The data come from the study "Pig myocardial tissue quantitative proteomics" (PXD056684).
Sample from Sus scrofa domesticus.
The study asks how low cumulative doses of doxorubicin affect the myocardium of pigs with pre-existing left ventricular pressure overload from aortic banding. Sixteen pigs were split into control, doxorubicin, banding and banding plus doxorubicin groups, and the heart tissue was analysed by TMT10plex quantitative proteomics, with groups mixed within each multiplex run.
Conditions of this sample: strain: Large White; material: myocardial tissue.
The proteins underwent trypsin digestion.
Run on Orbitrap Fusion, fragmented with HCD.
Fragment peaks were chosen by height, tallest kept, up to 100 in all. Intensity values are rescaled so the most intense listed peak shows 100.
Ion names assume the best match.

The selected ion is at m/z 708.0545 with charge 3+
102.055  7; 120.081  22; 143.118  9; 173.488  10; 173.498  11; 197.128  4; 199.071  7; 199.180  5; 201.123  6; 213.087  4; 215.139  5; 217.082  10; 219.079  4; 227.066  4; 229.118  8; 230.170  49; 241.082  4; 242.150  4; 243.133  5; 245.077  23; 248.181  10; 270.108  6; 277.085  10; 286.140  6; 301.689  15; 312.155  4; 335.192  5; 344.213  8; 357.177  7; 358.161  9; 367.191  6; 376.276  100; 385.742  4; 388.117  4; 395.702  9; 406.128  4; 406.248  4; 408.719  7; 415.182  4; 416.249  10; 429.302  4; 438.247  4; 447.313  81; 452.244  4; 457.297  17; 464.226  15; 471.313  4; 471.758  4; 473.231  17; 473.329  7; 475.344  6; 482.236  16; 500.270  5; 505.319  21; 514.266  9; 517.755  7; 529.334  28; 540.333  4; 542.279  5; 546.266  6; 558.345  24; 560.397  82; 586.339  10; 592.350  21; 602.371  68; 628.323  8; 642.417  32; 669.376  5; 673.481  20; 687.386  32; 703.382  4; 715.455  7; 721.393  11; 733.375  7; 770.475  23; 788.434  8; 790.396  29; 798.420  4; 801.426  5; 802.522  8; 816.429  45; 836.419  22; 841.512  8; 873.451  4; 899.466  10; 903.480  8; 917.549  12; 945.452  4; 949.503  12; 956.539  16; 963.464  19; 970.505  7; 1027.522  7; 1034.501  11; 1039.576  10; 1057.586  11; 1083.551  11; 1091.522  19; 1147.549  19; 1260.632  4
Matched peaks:
m/z 376.28: y1
m/z 505.32: y2
m/z 602.37: y3
m/z 301.69: y3 2+
m/z 715.46: y4
m/z 471.31: b2
m/z 586.34: b3
m/z 733.38: b4
m/z 790.40: b5
m/z 903.48: b6
m/z 1147.55: b8
m/z 1260.63: b9
m/z 669.38: b4-CH4SO
m/z 1083.55: b8-CH4SO
m/z 558.35: a3
m/z 358.16: LED internal
m/z 415.18: GLED internal
m/z 102.06: imm. E
m/z 120.08: imm. F
m/z 230.17: tag ion
Best hit: [TMT6plex]-LQDM[Oxidation]GLEDLFIPEK[TMT6plex] (99%)
Calculated monoisotopic mass: 2121.1433 Da | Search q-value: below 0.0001 | From protein: Antithrombin-III (Q7M364) | Location: 336-349
Likely interfering peptide: [TMT6plex]-NLTEEM[Oxidation]AGLDEIIAK[TMT6plex] (3+), giving y2 447.31, b2 457.30, y3 560.40, y4 673.48, b4 687.39, y5 802.52, b5 816.43, y6 917.55, b6 963.46, b7 1034.50, b8 1091.52